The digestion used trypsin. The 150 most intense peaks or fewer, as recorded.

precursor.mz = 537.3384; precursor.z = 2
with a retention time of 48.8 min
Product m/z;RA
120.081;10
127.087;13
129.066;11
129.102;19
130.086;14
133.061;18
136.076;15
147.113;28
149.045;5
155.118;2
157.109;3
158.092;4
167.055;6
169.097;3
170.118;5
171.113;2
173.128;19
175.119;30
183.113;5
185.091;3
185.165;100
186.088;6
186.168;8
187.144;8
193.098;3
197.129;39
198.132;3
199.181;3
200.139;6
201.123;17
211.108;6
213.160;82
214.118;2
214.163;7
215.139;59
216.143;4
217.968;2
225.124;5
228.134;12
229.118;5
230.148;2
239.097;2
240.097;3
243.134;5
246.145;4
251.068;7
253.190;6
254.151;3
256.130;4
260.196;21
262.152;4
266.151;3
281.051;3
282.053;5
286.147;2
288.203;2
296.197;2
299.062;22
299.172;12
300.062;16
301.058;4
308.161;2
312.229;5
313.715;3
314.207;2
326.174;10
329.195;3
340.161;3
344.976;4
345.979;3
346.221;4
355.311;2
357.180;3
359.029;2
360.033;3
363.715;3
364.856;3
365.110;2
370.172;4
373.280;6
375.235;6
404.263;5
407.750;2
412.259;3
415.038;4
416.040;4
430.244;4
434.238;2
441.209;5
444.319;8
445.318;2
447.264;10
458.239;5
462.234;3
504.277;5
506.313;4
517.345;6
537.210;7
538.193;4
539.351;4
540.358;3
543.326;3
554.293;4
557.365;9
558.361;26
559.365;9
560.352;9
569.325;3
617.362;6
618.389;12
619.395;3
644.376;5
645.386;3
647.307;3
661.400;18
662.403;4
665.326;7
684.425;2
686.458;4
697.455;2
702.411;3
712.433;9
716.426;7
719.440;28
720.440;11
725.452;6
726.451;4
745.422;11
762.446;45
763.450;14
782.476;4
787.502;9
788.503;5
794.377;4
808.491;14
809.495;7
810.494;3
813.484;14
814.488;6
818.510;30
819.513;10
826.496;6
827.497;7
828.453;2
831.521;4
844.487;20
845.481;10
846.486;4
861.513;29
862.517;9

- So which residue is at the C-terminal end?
  Arginine, written R.

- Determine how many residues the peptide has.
  Residue count: 9.

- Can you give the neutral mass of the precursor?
  The calculation (m/z − 1.00728) × 2 returns 1072.662 Da.

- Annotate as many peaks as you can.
  175.119 y1+; 346.221 y2+; 447.264 y3+; 560.352 y4+; 661.400 y5+; 762.446 y6+; 861.513 y7+; 213.160 b2+; 312.229 b3+; 157.109 y1-H2O+; 158.092 y1-NH3+; 329.195 y2-NH3+; 430.244 y3-NH3+; 543.326 y4-NH3+; 644.376 y5-NH3+; 745.422 y6-NH3+; 844.487 y7-NH3+; 185.165 a2+; 296.197 LVT-H2O internal; 314.207 LVT internal; 186.168 a2+ isotope; 214.163 b2+ isotope; 662.403 y5+ isotope; 763.450 y6+ isotope; 862.517 y7+ isotope

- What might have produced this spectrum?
  VLVTTLTK[Carbamyl]R
Probability: 0.90

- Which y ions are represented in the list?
  y1, y2, y3, y4, y5, y6 and y7.